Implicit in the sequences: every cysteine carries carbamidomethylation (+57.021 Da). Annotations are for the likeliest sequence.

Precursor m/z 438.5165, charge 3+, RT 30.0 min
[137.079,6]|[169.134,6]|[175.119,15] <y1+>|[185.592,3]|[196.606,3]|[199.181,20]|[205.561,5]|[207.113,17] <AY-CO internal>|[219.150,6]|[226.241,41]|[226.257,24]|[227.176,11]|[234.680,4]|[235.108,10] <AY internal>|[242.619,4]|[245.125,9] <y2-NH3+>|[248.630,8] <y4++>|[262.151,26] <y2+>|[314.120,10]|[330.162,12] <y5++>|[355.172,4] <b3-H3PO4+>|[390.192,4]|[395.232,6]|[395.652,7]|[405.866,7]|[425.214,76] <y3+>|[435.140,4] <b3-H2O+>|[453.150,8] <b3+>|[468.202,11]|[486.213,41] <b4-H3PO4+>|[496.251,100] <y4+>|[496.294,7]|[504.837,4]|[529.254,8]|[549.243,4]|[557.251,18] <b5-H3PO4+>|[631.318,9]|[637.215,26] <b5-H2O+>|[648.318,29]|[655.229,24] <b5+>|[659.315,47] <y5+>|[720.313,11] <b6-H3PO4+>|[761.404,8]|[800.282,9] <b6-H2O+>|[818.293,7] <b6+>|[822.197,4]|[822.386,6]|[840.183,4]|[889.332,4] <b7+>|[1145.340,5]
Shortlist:
#1 ERS[Phospho]MAYAYSR 99%
Modifications: phosphorylation on S3
Elemental formula: C52H81N16O20PS
Mass error: +0.4 ppm
Share of listed intensity explained: 64%
Backbone bonds with an ion: 6 of 9
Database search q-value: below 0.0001
Measured neutral mass: 1312.528 Da
Stretches of unproven order: E1-S3, M4-A5

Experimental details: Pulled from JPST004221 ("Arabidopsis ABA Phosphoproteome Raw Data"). Organism(s): Arabidopsis thaliana. The sample: strain: Col-0; genotype: wild type; material: root; treatment: abscisic acid (ABA); dose: 50 µM; time: 0 min; extract: phosphopeptide enrichment (HAMMOC). The peptides result from digestion with trypsin. Instrument and fragmentation method: Q Exactive, HCD.